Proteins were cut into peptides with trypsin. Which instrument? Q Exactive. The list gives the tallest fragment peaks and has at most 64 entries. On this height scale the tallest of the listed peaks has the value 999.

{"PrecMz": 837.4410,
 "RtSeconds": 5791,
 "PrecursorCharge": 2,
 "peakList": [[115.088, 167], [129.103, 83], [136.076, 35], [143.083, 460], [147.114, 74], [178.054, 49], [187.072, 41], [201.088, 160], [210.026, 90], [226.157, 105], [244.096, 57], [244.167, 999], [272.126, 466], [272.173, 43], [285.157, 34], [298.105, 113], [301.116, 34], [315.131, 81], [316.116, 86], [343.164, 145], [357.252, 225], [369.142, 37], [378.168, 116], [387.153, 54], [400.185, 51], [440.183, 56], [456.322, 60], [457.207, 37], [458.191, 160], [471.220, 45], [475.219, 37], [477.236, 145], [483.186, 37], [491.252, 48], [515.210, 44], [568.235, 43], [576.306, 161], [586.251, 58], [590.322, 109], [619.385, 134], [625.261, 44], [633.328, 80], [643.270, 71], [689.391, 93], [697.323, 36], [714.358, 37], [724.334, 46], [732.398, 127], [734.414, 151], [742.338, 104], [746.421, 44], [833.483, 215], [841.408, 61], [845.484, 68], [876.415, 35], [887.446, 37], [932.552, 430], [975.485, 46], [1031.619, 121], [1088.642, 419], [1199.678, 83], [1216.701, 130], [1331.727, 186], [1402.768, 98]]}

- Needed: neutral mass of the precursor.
  A neutral mass of 1672.867 Da follows from (m/z − 1.00728) × 2.

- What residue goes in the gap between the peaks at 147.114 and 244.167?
  The spacing of 97.053 matches proline (P), whose residue mass is 97.053.

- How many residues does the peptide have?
  16 amino acid residues.

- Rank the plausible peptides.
  #1 AAEADQGVVVDYVIPK: very strong

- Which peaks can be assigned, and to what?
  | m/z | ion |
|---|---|
| 244.167 | y2 |
| 272.126 | b3 |
| 143.083 | b2 |
| 932.552 | y8 |
| 1088.642 | y10 |
| 357.252 | y3 |
| 833.483 | y7 |
| 1331.727 | y12 |
| 115.088 | a2 |
| 201.088 | internal AE |
| 458.191 | b5 |
| 734.414 | y6 |
| 477.236 | internal VVDY |
| 343.164 | b4 |
| 619.385 | y5 |
| 1216.701 | y11 |
| 1031.619 | y9 |
| 378.168 | internal VDY |
| 298.105 | internal EAD-18 |
| 226.157 | y2-18 |
| 742.338 | b8 |
| 1402.768 | y13 |
| 316.116 | internal EAD |
| 1199.678 | y11-17 |
| 129.103 | y1-18 |
| 315.131 | internal ADQ |
| 147.114 | y1 |
| 643.270 | b7 |
| 841.408 | b9 |
| 456.322 | y4 |
| 586.251 | b6 |
| 244.096 | internal DQ |
| 440.183 | b5-18 |
| 387.153 | internal AEAD |
| 400.185 | internal DQGV |
| 491.252 | internal DYVI |
| 724.334 | b8-18 |
| 625.261 | b7-18 |
| 568.235 | b6-18 |
| 187.072 | internal AD |
| 136.076 | imm Y |
| 285.157 | internal QGV |
| 301.116 | internal DQG |

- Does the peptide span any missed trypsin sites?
  No missed cleavages.

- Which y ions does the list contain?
  y1, y2, y3, y4, y5, y6, y7, y8, y9, y10, y11, y12 and y13.

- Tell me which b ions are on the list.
  b2, b3, b4, b5, b6, b7, b8 and b9.